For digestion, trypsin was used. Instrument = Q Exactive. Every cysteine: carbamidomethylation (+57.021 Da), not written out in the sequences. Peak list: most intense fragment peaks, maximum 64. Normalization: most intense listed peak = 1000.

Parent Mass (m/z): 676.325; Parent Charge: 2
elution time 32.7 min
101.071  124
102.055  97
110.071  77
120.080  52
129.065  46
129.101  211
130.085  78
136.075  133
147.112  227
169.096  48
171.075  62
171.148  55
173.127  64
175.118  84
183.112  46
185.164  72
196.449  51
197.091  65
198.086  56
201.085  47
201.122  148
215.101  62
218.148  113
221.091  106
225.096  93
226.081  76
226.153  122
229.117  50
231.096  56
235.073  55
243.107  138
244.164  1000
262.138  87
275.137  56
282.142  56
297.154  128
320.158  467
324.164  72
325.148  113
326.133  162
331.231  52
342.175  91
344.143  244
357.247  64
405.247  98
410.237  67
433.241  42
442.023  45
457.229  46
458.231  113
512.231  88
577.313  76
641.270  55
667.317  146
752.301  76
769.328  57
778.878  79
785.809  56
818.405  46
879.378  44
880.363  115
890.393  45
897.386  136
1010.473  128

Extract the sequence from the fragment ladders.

Charge 2+ and m/z 676.325 put the neutral mass of the precursor at 1350.635 Da.

y series, read from the C-terminus, beginning at water plus a proton (19.018):
y1 147.112: +128.094 = K
y2 262.138: +115.026 = D
y4 512.231: +250.093 = possibly S + Y
y5 641.270: +129.039 = E
y6 769.328: +128.058 = Q
y7 897.386: +128.058 = Q
y8 1010.473: +113.087 = L/I
The gap from the last y ion to the whole peptide (MH+) is 341.17, which corresponds to an open gap

b series, read from the N-terminus, beginning at a proton (1.007):
b2 243.107: +242.100 = possibly N + Q
b3 342.175: +99.068 = V

These steps get as far as <gap 242.100>VLQQE<gap 250.093>DK, leaving the gaps open. Read L as L or I.

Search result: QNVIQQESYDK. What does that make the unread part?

The gap of 242.100 is QN, calculated 242.102.
The gap of 250.093 is SY, calculated 250.095.
The peptide's calculated mass is 1350.642 Da.

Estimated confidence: 0.99
Assigned peaks: a1 101.071; immonium E 102.055; y1-H2O 129.101; y1-NH3 130.085; immonium Y 136.075; y1 147.112; b2-H2O 225.096; b2-NH3 226.081; b2 243.107; y2 262.138; b3-H2O 324.164; b3-NH3 325.148; b3 342.175; y4 512.231; y5 641.270; prec-H2O^2 667.317; y6-NH3 752.301; y6 769.328; y7-H2O 879.378; y7-NH3 880.363; y7 897.386; y8 1010.473